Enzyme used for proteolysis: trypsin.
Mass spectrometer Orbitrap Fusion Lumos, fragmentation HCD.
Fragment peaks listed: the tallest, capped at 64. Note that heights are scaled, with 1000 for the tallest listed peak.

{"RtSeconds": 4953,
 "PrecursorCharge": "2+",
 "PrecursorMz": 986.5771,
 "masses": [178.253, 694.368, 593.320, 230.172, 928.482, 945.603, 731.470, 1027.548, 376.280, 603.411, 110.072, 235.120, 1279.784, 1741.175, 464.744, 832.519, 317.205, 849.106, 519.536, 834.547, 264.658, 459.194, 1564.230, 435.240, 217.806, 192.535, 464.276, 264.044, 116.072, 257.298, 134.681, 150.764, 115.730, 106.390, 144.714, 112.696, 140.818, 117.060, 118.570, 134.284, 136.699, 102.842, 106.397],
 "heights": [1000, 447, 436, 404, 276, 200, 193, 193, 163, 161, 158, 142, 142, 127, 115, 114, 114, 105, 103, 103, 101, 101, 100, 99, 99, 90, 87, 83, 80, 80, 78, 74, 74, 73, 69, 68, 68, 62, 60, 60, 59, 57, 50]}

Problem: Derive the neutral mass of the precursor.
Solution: 1971.140 Da, the result of (m/z minus 1.00728) times 2.

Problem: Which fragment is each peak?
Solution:
376.28: y1 +K(tmt)
603.41: y4 +AGV
731.47: y5 +Q
832.52: y6 +T
945.60: y7 +L
317.21: b1 +(tmt)-S
464.28: b2 +F
593.32: b3 +E
694.37: b4 +T
928.48: b6 +PH
1027.55: b7 +V
435.24: TPHV internal
110.07: immonium H
230.17: cleaved tag

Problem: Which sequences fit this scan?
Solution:
- (tmt)-SFETPHVLTQAGVK(tmt) | 99%